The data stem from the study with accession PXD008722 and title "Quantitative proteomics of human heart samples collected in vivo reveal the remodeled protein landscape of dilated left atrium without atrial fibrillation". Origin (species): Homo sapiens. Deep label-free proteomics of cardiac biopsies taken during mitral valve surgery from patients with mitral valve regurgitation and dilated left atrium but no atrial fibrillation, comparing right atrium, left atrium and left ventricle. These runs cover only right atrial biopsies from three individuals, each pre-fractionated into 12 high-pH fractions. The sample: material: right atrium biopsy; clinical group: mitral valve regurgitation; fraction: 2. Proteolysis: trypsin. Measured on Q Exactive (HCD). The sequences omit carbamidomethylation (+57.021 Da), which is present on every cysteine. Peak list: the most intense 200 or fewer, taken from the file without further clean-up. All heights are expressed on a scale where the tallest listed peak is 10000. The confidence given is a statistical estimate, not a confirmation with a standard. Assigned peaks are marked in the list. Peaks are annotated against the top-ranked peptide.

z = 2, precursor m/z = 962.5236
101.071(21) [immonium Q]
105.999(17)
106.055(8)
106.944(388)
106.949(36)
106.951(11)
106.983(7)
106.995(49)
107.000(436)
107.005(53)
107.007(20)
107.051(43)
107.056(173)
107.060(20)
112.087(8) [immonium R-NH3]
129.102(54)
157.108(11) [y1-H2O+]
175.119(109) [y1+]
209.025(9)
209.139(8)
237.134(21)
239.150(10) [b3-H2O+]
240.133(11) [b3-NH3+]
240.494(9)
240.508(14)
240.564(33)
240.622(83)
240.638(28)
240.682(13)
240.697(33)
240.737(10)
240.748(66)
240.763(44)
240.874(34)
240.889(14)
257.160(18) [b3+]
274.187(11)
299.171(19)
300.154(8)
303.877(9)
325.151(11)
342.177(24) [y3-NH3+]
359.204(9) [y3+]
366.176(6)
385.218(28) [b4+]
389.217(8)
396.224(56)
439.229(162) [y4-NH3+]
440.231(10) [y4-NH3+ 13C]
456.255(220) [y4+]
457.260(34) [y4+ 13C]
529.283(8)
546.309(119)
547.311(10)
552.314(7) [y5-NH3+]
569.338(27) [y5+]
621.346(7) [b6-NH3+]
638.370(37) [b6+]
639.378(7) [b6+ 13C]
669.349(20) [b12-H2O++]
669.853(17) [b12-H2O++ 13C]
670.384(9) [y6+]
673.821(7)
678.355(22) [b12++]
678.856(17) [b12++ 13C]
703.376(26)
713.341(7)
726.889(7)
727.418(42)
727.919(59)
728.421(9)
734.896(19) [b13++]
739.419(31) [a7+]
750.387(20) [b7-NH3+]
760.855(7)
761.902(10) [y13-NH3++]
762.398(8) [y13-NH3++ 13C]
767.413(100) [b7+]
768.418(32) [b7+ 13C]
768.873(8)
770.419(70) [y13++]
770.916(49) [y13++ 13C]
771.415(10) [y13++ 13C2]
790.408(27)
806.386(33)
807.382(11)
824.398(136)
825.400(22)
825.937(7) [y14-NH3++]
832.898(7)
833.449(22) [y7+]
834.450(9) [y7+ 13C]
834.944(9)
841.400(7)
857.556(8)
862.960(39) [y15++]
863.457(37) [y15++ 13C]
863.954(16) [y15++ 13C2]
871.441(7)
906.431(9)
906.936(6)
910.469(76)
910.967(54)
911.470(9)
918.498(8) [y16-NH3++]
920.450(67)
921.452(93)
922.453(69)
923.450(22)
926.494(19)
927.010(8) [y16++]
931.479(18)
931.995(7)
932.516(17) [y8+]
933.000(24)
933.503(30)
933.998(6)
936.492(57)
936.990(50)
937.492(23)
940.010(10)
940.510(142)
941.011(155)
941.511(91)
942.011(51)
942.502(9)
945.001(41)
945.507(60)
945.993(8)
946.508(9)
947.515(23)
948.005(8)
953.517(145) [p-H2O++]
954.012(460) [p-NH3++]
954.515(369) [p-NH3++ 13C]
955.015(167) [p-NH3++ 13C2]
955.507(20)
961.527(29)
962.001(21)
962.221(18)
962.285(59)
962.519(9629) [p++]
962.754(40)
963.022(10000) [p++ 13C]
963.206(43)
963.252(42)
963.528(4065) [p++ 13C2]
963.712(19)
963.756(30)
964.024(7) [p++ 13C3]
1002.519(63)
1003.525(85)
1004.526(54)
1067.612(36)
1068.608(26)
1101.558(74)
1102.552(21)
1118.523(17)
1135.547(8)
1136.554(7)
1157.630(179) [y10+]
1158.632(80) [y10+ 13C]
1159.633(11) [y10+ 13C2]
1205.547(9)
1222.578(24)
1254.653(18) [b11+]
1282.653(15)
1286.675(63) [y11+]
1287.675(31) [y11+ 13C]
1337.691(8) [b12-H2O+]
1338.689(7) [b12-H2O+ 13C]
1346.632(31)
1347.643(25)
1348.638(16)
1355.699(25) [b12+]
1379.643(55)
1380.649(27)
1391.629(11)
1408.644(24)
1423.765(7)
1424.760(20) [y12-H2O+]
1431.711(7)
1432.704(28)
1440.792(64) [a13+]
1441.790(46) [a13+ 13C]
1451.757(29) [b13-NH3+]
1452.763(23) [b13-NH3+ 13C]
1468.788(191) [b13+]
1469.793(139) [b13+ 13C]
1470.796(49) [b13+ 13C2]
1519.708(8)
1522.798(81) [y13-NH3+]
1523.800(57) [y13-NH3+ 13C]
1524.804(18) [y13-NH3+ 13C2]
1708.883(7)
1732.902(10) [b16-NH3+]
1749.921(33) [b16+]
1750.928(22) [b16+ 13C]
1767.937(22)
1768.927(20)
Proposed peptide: AKGQPREPQVYTLPPSR [firm]
Elemental formula: C85H138N26O25
Monoisotopic mass: 1923.0326 Da
Intensity explained: 85%
Cleavages seen: 13 of 16
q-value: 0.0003
Stretches of unproven order: P5-R6, P8-Q9, P15-S16